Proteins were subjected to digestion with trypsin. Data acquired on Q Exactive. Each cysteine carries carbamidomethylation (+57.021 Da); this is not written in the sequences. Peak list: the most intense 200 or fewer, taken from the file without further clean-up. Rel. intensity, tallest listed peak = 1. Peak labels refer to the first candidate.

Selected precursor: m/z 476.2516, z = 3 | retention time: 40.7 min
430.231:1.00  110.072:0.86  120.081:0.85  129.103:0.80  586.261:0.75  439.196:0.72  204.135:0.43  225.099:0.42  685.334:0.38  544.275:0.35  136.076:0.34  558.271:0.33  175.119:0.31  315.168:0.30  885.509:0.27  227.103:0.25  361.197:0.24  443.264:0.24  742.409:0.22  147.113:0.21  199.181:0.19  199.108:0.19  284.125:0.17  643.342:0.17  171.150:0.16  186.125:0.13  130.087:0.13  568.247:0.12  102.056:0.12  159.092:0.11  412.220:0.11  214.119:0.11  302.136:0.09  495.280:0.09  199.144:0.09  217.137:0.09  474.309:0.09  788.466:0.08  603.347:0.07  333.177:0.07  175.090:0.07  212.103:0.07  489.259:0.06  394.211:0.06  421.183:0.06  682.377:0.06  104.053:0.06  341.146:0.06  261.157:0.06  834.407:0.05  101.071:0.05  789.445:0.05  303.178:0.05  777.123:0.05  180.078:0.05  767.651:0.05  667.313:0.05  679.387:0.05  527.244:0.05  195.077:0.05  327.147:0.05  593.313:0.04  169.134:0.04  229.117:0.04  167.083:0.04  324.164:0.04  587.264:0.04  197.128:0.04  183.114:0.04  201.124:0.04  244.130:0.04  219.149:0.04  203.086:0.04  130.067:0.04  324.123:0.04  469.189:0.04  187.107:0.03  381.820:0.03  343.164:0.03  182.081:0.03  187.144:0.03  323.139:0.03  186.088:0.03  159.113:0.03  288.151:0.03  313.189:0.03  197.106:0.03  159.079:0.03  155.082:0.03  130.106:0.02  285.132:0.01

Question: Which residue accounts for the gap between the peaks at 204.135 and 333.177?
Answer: The separation is 129.042, consistent with glutamate (E) at residue mass 129.043.

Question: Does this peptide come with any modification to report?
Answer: No reportable modification.

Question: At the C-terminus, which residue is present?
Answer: Lysine, i.e. K.

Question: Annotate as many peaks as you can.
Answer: y1 +K = 147.113 | y2 +G = 204.135 | y3 +E = 333.177 | y4 +P = 430.231 | y5 +N = 544.275 | y6 +V = 643.342 | y7 +V = 742.409 | b2 +HS = 225.099 | b3 +V = 324.164 | b4 +D = 439.196 | b5 +F = 586.261 | b6 +V = 685.334 | b6^2 = 343.164 | y1-H2O = 129.103 | y1-NH3 = 130.087 | y2-H2O = 186.125 | y2-NH3 = 187.107 | y3-H2O = 315.168 | y4-H2O = 412.220 | y5-NH3 = 527.244 | y11-NH3^2 = 593.313 | b4-H2O = 421.183 | b5-H2O = 568.247 | b6-H2O = 667.313 | a2 = 197.106 | a5 = 558.271 | internal VV-CO = 171.150 | internal PE-CO = 199.108 | internal VV = 199.144 | internal NP = 212.103 | internal VN = 214.119 | internal PE = 227.103 | internal PEG = 284.125 | internal SVD = 302.136 | internal VVN = 313.189 | internal NPE = 341.146 | Imm-E = 102.056 | Imm-H = 110.072 | Imm-F = 120.081 | y1-H2O M+1 = 130.106 | internal PEG M+1 = 285.132 | b5 M+1 = 587.264

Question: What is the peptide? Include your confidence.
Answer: HSVDFVVVNPEGK, 99%